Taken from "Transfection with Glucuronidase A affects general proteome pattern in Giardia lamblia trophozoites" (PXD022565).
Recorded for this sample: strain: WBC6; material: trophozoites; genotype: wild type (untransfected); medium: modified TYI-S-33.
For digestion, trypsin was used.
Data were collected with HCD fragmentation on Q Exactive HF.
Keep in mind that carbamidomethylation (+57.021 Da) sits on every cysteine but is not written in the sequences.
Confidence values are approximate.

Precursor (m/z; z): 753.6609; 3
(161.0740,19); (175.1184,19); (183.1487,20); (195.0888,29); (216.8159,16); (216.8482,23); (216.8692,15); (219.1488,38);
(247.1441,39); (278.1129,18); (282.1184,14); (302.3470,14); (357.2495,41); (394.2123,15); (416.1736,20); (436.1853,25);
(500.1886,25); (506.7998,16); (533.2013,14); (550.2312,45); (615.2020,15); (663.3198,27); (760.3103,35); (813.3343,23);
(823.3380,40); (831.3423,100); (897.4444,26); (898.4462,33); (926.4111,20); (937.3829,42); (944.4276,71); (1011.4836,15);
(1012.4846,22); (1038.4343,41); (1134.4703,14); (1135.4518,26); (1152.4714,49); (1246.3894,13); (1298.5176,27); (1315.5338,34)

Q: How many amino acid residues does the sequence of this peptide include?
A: A total of 19 residues.

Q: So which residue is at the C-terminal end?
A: Lysine, K.

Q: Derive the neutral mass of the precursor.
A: (m/z − 1.00728) × 3 = 2257.961 Da.

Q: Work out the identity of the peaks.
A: y3 at 436.1853, y4 at 550.2312, y5 at 663.3198, y6 at 823.3380, y7 at 937.3829, y8 at 1038.4343, y9 at 1152.4714, y10 at 1315.5338, b2 at 195.0888, b3 at 282.1184, b5 at 500.1886, b7 at 760.3103, b8 at 831.3423, b8++ at 416.1736, b9 at 944.4276, y4-NH3 at 533.2013, y9-H2O at 1134.4703, y9-NH3 at 1135.4518, y10-NH3 at 1298.5176, b8-H2O at 813.3343, b9-H2O at 926.4111, int YN at 278.1129

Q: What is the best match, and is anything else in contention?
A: {"GHSMSPYAIYNTNCLNCEK": "very strong, 99%"}

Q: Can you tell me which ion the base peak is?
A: m/z 831.3423 is assigned as b8, that is, the first 8 residues (GHSMSPYA), charge 1+.

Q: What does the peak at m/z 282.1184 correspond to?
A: The ion at m/z 282.1184 is b3, corresponding to the first 3 residues (GHS), charge 1+.